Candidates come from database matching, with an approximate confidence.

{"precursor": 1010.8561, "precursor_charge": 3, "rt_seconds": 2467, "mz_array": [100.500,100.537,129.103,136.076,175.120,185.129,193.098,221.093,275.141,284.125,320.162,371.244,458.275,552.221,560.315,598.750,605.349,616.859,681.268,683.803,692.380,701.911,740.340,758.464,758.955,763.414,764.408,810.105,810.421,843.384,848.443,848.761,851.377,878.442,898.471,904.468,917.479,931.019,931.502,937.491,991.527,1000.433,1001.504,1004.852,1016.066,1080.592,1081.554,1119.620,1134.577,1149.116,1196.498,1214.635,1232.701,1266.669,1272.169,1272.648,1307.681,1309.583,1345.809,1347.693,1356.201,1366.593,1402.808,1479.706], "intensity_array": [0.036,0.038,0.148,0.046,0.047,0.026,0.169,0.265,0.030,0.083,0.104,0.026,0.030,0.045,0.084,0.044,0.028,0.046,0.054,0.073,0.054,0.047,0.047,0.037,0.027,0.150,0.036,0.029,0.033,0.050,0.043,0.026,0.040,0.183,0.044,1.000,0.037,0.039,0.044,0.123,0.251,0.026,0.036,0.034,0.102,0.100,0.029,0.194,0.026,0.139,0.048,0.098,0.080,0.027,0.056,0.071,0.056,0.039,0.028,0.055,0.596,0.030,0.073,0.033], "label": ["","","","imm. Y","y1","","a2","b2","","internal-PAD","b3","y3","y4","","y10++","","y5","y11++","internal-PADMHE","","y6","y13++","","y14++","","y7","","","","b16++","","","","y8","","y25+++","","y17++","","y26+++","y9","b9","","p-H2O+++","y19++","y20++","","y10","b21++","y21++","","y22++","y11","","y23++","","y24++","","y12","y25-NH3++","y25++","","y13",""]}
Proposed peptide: GYVPADMHEGLSEEIGLIKLDASFSPVR
Posterior probability: 0.99
Modified residues: none
Chemical formula: C135H212N34O43S
Calculated mass: 3029.5168 Da
Intensity explained: 80%
Cleavages seen: 22 of 27
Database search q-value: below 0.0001
Source protein: DNA-directed RNA polymerase subunit alpha (rpoA, Q72CF4)
Position in protein: 162-189
Precursor neutral mass: 3029.546 Da

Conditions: Species listed for the study: Nitratidesulfovibrio vulgaris str. Hildenborough and Methanococcus maripaludis S2. Recorded for this sample: material: whole cells; medium: CCMA medium, anaerobic, 37 °C; time: stationary phase. Protein cleavage by trypsin. The instrument in this experiment was Orbitrap Exploris 480; ions were fragmented by HCD.